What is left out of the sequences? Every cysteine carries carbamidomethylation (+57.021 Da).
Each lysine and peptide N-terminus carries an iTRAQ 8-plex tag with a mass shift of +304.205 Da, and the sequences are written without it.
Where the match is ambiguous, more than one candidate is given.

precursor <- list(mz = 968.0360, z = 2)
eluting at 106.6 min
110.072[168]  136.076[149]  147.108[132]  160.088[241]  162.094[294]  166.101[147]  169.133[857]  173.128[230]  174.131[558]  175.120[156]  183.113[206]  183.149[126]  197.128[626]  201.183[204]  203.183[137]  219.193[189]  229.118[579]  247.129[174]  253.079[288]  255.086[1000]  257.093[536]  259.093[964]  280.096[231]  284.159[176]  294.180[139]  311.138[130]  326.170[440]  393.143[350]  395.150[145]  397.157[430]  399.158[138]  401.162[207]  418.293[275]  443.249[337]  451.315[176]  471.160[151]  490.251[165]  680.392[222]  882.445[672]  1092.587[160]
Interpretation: LFDSDPITVTVPVEV [75%]
Observed mass: 1934.057 Da
Peak labels:
110.072[168][?]  136.076[149][?]  147.108[132][?]  160.088[241][?]  162.094[294][?]  166.101[147][?]  169.133[857][?]  173.128[230][?]  174.131[558][?]  175.120[156][?]  183.113[206][?]  183.149[126][?]  197.128[626][?]  201.183[204][?]  203.183[137][?]  219.193[189][?]  229.118[579][y2-H2O+]  247.129[174][y2+]  253.079[288][?]  255.086[1000][?]  257.093[536][?]  259.093[964][?]  280.096[231][?]  284.159[176][?]  294.180[139][?]  311.138[130][?]  326.170[440][?]  393.143[350][?]  395.150[145][?]  397.157[430][?]  399.158[138][?]  401.162[207][?]  418.293[275][b1+]  443.249[337][y4+]  451.315[176][?]  471.160[151][?]  490.251[165][?]  680.392[222][b3+]  882.445[672][b5+]  1092.587[160][b7+]

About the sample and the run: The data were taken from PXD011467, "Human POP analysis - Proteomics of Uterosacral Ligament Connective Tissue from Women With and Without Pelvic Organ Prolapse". The sample was taken from Homo sapiens. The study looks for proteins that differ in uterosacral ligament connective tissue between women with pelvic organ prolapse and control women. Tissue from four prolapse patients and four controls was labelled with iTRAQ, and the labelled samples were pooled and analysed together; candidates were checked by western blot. The sample: material: uterosacral ligament connective tissue. Cleavage enzyme: trypsin. The measurements were made on Q Exactive.